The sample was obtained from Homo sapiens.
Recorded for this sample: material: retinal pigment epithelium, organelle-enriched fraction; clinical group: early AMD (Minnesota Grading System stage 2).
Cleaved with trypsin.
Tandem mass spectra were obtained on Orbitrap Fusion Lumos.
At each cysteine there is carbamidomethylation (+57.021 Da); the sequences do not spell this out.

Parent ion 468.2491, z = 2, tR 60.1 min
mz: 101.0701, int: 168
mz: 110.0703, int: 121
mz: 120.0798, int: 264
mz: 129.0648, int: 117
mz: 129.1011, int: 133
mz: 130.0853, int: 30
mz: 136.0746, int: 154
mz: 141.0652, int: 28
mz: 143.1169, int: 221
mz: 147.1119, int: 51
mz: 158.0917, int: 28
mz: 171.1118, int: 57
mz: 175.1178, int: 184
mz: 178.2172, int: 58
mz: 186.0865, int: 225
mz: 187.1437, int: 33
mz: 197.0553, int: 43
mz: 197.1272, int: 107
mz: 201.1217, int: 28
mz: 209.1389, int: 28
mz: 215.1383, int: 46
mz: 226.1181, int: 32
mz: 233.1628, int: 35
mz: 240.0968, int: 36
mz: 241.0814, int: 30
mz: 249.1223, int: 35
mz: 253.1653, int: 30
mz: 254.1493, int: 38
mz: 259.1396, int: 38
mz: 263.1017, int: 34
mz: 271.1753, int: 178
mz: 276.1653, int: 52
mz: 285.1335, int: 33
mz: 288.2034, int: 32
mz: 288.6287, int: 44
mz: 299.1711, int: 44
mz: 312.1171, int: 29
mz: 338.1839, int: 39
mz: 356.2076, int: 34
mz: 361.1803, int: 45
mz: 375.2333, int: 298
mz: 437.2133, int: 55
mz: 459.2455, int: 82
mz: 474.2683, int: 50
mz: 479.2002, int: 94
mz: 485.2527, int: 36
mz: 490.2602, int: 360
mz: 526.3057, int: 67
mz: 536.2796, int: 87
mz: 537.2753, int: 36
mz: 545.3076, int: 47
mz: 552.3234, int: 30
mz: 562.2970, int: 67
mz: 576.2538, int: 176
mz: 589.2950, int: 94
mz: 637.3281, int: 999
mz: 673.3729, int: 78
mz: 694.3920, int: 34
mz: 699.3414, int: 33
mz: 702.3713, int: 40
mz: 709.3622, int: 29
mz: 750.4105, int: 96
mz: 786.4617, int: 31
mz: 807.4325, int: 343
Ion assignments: y1 +R = 175.12, y2 +L = 288.20, y4 +DA = 474.27, y6 +YL = 750.41, y7 +G = 807.43, b2 +QG = 186.09, y2-NH3 = 271.18, a1 = 101.07, a2 = 158.09, prec-H2O++ = 459.25, Y immonium = 136.07
ID: QGYLDALR, 50%; else QGLYDALR, 45%
The order of two neighbouring residues is in doubt.
Measured neutral mass: 934.484 Da